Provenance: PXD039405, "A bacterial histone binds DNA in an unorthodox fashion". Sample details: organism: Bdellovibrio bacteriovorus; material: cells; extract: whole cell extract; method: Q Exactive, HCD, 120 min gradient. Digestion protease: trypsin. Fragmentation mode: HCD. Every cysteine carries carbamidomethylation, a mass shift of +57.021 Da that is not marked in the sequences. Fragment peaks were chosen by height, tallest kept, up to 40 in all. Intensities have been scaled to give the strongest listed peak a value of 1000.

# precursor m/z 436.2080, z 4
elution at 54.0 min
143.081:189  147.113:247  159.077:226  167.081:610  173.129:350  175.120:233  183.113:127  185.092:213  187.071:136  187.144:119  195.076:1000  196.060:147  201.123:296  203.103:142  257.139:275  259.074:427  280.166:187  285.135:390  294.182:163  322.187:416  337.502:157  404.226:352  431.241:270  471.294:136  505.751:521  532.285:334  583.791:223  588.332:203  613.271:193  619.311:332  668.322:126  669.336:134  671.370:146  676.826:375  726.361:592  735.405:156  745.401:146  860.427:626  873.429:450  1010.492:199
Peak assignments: 175.120 y_1 +R | 404.226 y_3 +TQ | 532.285 y_4 +Q | 669.336 y_5 +H | 726.361 y_6 +G | 873.429 y_7 +F | 1010.492 y_8 +H | 505.751 y_8^2+ | 337.502 y_8^3+ | 583.791 y_10^2+ +GV | 619.311 y_11^2+ +A | 676.826 y_12^2+ +D | 668.322 y_12-17^2+ | 259.074 b_2-18
Proposed peptide: EM(+15.99)LDAGVHFGHQTQR, very strong
PTMs: oxidation on M2
Error: +1.5 ppm
Intensity explained: 39%
Order not shown by the fragments: E1-L3, G6-V7, T13-Q14